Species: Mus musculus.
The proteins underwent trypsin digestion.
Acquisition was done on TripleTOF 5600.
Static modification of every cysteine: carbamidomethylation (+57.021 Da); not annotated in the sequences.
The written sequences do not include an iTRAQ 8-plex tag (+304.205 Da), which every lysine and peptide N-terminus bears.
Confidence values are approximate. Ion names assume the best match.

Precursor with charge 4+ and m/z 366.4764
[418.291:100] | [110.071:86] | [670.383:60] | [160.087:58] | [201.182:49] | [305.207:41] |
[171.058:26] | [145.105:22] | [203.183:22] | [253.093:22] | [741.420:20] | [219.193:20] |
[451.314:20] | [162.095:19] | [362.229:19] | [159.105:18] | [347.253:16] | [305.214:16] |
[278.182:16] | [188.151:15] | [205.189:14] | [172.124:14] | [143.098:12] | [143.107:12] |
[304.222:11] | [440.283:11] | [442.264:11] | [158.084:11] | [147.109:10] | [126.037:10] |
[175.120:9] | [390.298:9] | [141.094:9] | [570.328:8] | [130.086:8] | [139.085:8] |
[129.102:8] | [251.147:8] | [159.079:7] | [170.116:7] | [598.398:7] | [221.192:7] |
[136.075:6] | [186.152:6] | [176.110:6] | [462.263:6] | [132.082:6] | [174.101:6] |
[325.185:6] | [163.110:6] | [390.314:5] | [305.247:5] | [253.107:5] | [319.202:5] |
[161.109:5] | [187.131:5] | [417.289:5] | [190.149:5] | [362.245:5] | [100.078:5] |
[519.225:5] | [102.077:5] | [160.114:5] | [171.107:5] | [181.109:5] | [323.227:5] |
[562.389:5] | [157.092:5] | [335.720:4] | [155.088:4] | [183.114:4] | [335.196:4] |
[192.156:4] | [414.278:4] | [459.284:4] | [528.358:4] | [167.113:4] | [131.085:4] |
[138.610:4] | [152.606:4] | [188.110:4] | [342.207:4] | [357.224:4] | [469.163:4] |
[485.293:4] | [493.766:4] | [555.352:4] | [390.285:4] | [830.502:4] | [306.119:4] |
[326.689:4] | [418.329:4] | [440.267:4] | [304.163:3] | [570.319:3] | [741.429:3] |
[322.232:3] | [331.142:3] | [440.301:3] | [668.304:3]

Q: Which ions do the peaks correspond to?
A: 451.314 y1+ +K, 418.291 b1+ +L, 555.352 b2+ +H, 278.182 b2++, 670.383 b3+ +D, 741.420 b4+ +A, 326.689 b3-H2O++, 462.263 b6-H2O++, 390.298 a1+, 110.071 imm(H), 305.214 whole tag

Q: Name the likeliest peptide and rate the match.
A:
- LHDALSAK	good, 85%

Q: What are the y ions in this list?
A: y1.

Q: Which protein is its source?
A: Fumarate hydratase, mitochondrial (Fh, P97807), residues 211 to 218.

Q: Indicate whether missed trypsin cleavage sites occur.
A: Missed cleavages: none.